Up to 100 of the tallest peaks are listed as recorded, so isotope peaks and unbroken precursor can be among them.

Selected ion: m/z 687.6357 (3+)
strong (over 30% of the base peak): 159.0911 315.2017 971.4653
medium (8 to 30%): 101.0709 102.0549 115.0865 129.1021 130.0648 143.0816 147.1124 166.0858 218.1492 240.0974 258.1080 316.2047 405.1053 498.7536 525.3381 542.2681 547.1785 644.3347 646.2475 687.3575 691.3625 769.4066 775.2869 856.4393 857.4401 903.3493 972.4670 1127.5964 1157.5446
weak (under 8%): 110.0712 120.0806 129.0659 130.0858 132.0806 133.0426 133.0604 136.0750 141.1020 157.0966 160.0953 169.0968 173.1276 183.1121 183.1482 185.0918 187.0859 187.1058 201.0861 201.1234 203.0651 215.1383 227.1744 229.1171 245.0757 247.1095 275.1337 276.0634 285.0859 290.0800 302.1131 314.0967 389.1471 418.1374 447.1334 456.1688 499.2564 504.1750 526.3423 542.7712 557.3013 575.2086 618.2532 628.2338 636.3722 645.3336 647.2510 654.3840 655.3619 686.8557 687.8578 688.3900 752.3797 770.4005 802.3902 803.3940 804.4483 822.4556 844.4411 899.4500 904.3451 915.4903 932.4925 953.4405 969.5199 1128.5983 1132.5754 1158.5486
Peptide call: AADC[Carbamidomethyl]EVEQWDSDEPIPAK as its M+1 isotope (0.90)
Elemental formula: C87H130N22O34S
Theoretical neutral mass: 2058.8841 Da
Matched intensity: 65%
Neutral mass: 2059.885 Da (M+1 peak)
Residues whose order the peaks leave open: P14-I15
Fragment assignments: imm(Q) at 101.0709 | imm(E) at 102.0549 | a2 at 115.0865 | y1-H2O at 129.1021 | y1-NH3 at 130.0858 | imm(C(cam)) at 133.0426 | internal PA-CO at 141.1020 | b2 at 143.0816 | y1 at 147.1124 | imm(W) at 159.0911 | imm(W) 13C at 160.0953 | internal PA at 169.0968 | y2-NH3 at 201.1234 | internal DS at 203.0651 | y2 at 218.1492 | internal EV at 229.1171 | b3-H2O at 240.0974 | internal DE at 245.0757 | b3 at 258.1080 | internal DC[Carbamidomethyl] at 276.0634 | internal C[Carbamidomethyl]E at 290.0800 | internal WD at 302.1131 | y3 at 315.2017 | y3 13C at 316.2047 | internal C[Carbamidomethyl]EV at 389.1471 | internal DC[Carbamidomethyl]E at 405.1053 | b4 at 418.1374 | internal DSDE at 447.1334 | internal DC[Carbamidomethyl]EV at 504.1750 | y5 at 525.3381 | y5 13C at 526.3423 | b5 at 547.1785 | a6 at 618.2532 | b6-H2O at 628.2338 | y6-H2O at 636.3722 | b6 at 646.2475 | b6 13C at 647.2510 | y6 at 654.3840 | y7-NH3 at 752.3797 | y7 at 769.4066 | b7 at 775.2869 | y8 at 856.4393 | y8 13C at 857.4401 | b8 at 903.3493 | b8 13C at 904.3451 | y9 at 971.4653 | y9 13C at 972.4670 | y10 at 1157.5446 | y10 13C at 1158.5486

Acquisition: Derived from Homo sapiens. Recorded for this sample: fraction: 03. Peptides were produced with trypsin as the protease. The peptide ions were fragmented by HCD.